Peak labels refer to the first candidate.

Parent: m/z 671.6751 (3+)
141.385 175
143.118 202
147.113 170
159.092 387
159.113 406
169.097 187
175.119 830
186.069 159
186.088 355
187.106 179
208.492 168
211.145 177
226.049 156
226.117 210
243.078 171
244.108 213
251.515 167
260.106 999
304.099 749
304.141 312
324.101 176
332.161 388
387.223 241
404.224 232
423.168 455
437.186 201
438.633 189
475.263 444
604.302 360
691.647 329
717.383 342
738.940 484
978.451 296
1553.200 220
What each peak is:
175.119 y1
226.117 internal GPA
332.161 internal PAY
387.223 b4
404.224 y4
475.263 y5
604.302 y6
717.383 y7
Top candidate: ISSVLFGPAYTC[Carbamidomethyl]LEAATGR (0.90)
Modifications: carbamidomethylation on C12 | Theoretical neutral mass: 2012.0037 Da | Share of listed intensity explained: 28% | Cleavages seen: 6 of 18 | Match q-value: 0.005 | Precursor neutral mass: 2012.003 Da

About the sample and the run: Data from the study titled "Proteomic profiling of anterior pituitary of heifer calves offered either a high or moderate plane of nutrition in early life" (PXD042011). The sample comes from Bos taurus. The sample: material: anterior pituitary; time: 21 weeks of age. Protein cleavage by trypsin. The mass spectrometer used was Q Exactive HF, with HCD as the fragmentation method.